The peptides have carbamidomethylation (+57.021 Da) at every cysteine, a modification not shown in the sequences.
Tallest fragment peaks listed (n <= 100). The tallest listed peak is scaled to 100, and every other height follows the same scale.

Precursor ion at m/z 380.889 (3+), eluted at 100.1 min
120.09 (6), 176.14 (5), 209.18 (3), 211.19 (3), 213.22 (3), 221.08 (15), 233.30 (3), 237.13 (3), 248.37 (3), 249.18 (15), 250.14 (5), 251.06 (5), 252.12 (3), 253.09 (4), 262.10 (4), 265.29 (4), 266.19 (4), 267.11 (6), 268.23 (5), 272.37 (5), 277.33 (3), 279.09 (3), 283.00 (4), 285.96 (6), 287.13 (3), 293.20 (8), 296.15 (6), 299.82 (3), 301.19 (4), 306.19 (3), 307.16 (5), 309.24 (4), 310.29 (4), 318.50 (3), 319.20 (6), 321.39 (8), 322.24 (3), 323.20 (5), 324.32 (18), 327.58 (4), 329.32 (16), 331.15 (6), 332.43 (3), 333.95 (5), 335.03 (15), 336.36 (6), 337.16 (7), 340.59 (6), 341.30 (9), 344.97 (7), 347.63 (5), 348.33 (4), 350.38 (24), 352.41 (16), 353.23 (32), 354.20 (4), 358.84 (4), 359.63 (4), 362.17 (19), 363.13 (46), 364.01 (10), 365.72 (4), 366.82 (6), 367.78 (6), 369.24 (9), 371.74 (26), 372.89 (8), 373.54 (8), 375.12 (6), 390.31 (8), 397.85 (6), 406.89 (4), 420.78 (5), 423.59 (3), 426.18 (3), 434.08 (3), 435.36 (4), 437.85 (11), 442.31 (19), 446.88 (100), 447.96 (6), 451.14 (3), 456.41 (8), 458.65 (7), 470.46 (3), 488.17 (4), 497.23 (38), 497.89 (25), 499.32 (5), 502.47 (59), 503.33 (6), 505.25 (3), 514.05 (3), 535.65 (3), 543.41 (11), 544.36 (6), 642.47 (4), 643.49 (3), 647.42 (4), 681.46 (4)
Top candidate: FTIHVTIGPR 99%
Formula: C53H85N15O13
Calculated mass: 1139.6451 Da
Backbone bonds with an ion: 7 of 9
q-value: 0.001
Order taken from the database: G8-R10
Peak labels:
446.88 y8++
497.23 y9++
350.38 b6++
362.17 b3
442.31 y4
329.32 y3
249.18 b2
221.08 a2
543.41 y5
437.85 y8-H2O++
341.30 b6-H2O++
390.31 y7++
499.32 b4
642.47 y6

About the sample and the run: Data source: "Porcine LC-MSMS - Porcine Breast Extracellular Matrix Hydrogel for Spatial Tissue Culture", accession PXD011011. Sample from Sus scrofa domesticus. Conditions of this sample: material: decellularized breast fatty tissue extracellular matrix. Peptides were produced with trypsin as the protease. The spectra were recorded on LTQ Orbitrap Elite. Fragments were measured at unit resolution, so match them within 0.5 m/z.